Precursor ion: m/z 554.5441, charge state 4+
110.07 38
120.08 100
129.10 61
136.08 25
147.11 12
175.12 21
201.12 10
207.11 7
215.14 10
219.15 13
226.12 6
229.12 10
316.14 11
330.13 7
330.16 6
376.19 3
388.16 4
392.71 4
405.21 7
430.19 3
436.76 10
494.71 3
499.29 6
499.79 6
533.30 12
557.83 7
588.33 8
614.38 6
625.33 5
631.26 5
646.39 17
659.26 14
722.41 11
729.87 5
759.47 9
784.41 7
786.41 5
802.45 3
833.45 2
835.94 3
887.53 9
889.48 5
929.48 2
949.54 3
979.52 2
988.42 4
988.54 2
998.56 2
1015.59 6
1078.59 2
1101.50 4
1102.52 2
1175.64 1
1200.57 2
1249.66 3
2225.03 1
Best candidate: C[Pyro-carbamidomethyl]KSYHLSELVQQILKTER
Assignment confidence: 70%
Measured neutral mass: 2214.147 Da
Annotated peaks:
175.12: y1
405.21: y3
533.30: y4
646.39: y5
759.47: y6
887.53: y7
1015.59: y8
557.83: y9(2+)
614.38: y10(2+)
722.41: y12(2+)
659.26: b5
330.13: b5(2+)
430.19: b7(2+)
988.42: b8
494.71: b8(2+)
1101.50: b9
1200.57: b10
998.56: y8-NH3
499.29: y8-H2O(2+)
499.79: y8-NH3(2+)
631.26: a5
330.16: int(LSE)
388.16: int(SYH)
110.07: immonium H
136.08: immonium Y

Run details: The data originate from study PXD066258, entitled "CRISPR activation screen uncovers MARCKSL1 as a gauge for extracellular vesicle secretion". Species: Homo sapiens. The study asks how cells balance plasma membrane budding and late endosome fusion in extracellular vesicle release, following up a CRISPRa screen that identified MARCKSL1 as a regulator of CD63 surface display. These runs are gel bands from TurboID proximity biotinylation pull-downs used to find MARCKSL1 interaction partners in human cells. TurboID streptavidin pull-down gel bands; reduction, alkylation, in-gel trypsin digestion. Enzyme: trypsin. Ion dissociation was performed by HCD.